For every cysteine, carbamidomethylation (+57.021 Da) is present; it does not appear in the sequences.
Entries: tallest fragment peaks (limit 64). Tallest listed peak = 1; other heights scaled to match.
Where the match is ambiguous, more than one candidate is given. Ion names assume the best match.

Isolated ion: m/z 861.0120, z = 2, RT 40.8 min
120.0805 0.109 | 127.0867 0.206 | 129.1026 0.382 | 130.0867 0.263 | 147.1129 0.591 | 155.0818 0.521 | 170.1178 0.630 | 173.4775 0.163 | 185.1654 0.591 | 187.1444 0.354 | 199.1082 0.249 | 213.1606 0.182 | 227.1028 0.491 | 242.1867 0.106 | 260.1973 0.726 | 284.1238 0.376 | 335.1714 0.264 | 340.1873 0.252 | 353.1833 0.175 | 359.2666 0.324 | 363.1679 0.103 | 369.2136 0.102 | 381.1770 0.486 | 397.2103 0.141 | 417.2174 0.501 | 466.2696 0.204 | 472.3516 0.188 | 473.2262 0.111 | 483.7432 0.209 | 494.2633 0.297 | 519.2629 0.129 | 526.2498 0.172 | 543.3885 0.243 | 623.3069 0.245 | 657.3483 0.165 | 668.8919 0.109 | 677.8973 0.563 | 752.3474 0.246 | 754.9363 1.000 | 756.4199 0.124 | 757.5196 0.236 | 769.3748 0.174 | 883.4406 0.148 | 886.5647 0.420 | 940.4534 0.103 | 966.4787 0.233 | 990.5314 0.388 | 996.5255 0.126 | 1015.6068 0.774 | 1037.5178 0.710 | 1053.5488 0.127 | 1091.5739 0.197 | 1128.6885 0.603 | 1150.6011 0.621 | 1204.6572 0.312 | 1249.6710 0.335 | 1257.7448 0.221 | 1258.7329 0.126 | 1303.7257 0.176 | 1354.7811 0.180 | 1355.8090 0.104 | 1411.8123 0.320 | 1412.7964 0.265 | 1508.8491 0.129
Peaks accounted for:
147.11  y(1)
260.20  y(2)
359.27  y(3)
472.35  y(4)
543.39  y(5)
757.52  y(6)
886.56  y(7)
1015.61  y(8)
1128.69  y(9)
1257.74  y(10)
1354.78  y(11)
677.90  y(11)^2
1411.81  y(12)
1508.85  y(13)
754.94  y(13)^2
213.16  b(2)
1249.67  b(11)
129.10  y(1)-H2O
130.09  y(1)-NH3
242.19  y(2)-H2O
668.89  y(11)-H2O^2
185.17  a(2)
127.09  int. PG-CO
155.08  int. PG
199.11  int. PE-CO
227.10  int. PE
284.12  int. GPE
340.19  int. PEL
381.18  int. PGPE
397.21  int. GPEL
473.23  int. EEK[hydroxyisobutyryl]
494.26  int. PGPEL
623.31  int. PGPELE
Rank 1: LVPGPELEEK[hydroxyisobutyryl]ALVLK, 90%
PTMs: hydroxyisobutyrylation on K10
Monoisotopic mass: 1720.0022 Da
Explained intensity: 61%
Protein match: SRC kinase signaling inhibitor 1 (Srcin1, A0A571BG39)
Protein positions: 754-768
Organism: Mus musculus
Neutral mass: 1720.009 Da
Order taken from the database: L1-V2

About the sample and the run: The sample was taken from Mus musculus. The protease used was trypsin. Run on Q Exactive Plus, fragmented with HCD.